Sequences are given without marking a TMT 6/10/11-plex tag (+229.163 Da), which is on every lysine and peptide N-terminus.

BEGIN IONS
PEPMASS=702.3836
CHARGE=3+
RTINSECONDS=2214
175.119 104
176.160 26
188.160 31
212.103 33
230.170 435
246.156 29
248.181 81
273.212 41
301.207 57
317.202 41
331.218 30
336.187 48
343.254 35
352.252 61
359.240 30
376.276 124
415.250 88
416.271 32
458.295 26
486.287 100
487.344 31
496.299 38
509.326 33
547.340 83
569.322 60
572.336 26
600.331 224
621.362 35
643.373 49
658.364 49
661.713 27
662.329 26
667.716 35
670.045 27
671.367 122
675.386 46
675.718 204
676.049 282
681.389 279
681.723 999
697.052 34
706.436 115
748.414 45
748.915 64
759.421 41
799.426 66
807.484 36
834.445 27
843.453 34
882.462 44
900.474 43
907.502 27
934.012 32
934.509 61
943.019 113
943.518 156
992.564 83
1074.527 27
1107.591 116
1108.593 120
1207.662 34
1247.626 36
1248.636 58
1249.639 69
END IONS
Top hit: ANANAQTVNGQTPLHIAR
Estimated confidence: very high
Mods: only the fixed ones
Elemental formula: C86[13C]4H150N29[15N]O28
Theoretical neutral mass: 2104.1340 Da
Explained intensity: 31%
Source protein: Ankyrin 2, isoform U (Ank2, M9MRX4)
Protein positions: 757-774
Organism: Drosophila melanogaster
Precursor neutral mass: 2104.129 Da
Fragment ions:
y1: 175.119
intact tag: 230.170
y2: 246.156
a1: 273.212
b1: 301.207
y3: 359.240
b2: 415.250
a3: 458.295
b3: 486.287
y4: 496.299
a4: 572.336
b4: 600.331
a5: 643.373
b5: 671.367
y6: 706.436
b6: 799.426
y7: 807.484
b7-H2O: 882.462
b7: 900.474
y9: 992.564

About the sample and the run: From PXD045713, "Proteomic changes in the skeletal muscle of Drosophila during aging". The sample analysed here came from Drosophila melanogaster. Recorded for this sample: run type: fraction series; strain: w1118; material: thorax (skeletal muscle), male; mixed conditions: age 1 week and 8 weeks; fraction: 11. Protease used: trypsin. For these measurements the instrument was Orbitrap Fusion and fragmentation was done by HCD.